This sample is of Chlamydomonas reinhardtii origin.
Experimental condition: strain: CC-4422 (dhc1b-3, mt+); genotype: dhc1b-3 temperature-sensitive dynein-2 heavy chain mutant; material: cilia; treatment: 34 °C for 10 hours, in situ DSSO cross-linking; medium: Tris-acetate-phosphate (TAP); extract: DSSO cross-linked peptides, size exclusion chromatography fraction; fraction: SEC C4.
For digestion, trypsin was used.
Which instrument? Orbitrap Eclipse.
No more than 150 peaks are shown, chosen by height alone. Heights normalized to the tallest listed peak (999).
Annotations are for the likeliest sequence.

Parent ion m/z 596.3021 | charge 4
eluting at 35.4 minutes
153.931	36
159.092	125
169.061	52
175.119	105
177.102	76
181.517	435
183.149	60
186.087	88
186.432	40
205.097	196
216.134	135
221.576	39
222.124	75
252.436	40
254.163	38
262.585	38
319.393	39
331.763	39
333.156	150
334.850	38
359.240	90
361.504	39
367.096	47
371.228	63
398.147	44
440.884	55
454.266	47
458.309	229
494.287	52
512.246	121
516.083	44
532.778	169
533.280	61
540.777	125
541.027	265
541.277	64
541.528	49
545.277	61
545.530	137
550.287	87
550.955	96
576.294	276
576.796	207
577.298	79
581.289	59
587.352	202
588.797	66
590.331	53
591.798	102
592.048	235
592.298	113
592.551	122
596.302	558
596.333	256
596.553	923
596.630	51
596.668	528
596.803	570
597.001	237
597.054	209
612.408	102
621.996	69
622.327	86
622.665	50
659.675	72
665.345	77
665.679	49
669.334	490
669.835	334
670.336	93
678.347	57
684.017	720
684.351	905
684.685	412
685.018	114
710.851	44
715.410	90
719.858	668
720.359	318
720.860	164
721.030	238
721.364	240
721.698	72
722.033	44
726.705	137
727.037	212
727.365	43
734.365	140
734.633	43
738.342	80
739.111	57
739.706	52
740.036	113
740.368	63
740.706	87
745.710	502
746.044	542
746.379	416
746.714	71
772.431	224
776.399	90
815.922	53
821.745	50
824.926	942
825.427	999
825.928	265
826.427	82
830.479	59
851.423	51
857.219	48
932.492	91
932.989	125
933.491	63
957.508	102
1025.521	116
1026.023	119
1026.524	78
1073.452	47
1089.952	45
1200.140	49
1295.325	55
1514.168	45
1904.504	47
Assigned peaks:
y(1) +R: 175.119
y(4) +SSY: 512.246
y(6) +PE: 738.342
y(7) +L: 851.423
y(9) 2+ +GR: 532.778
y(10) 2+ +S: 576.294
y(11) 2+ +W: 669.334
y(12) 2+ +T: 719.858
y(13) 2+ +I: 776.399
y(14) 2+ +P: 824.926
y(14) 3+: 550.287
y(16) 2+ +SK: 932.492
y(16) 3+: 621.996
y(18) 2+ +GE: 1025.521
y(18) 3+: 684.017
y(19) 3+ +Q: 726.705
y(19) 4+: 545.277
y(20) 3+ +G: 745.710
b(2) +FG: 205.097
b(3) +Q: 333.156
y(12)-H2O 2+: 710.851
y(14)-H2O 2+: 815.922
a(2): 177.102
p-H2O 4+: 591.798
p-NH3 4+: 592.048
p 4+: 596.302
internal-GQ: 186.087
internal-SK: 216.134
immonium W: 159.092
y(9) 2+ isotope: 533.280
y(19) 4+ isotope: 545.530
y(10) 2+ isotope: 576.796
y(10) 2+ 2nd isotope: 577.298
p-NH3 4+ isotope: 592.298
p-NH3 4+ 2nd isotope: 592.551
p 4+ isotope: 596.553
p 4+ 2nd isotope: 596.803
p 4+ 3rd isotope: 597.054
y(16) 3+ isotope: 622.327
y(16) 3+ 2nd isotope: 622.665
y(11) 2+ isotope: 669.835
y(11) 2+ 2nd isotope: 670.336
y(18) 3+ isotope: 684.351
y(18) 3+ 2nd isotope: 684.685
y(18) 3+ 3rd isotope: 685.018
y(12) 2+ isotope: 720.359
y(12) 2+ 2nd isotope: 720.860
y(12) 2+ 3rd isotope: 721.364
y(19) 3+ isotope: 727.037
y(19) 3+ 2nd isotope: 727.365
y(20) 3+ isotope: 746.044
y(20) 3+ 2nd isotope: 746.379
y(20) 3+ 3rd isotope: 746.714
y(14) 2+ isotope: 825.427
y(14) 2+ 2nd isotope: 825.928
y(14) 2+ 3rd isotope: 826.427
y(16) 2+ isotope: 932.989
y(16) 2+ 2nd isotope: 933.491
y(18) 2+ isotope: 1026.023
y(18) 2+ 2nd isotope: 1026.524
Assignment: FGQGESKPITWSGRLPESSYR
Match probability: 0.99
Modifications: none
Elemental formula: C106H160N30O33
Mass error: +1.2 ppm
Backbone bonds with an ion: 14 of 20
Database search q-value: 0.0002
From protein: Uncharacterized protein (CHLRE_09g390949v5, A8J199)
Location: 78-98
Taxon: Chlamydomonas reinhardtii
Measured neutral mass: 2381.179 Da
Order taken from the database: G4-E5, S6-K7, G13-R14, P16-E17, S18-Y20
Probably mixed in: IKTLGVSMGQGQEVIAR (3+), giving y(3) 359.240, y(4) 458.309, y(5) 587.352, b(6) 612.408, y(6) 715.410, y(7) 772.431, b(8) 830.479, y(9) 957.508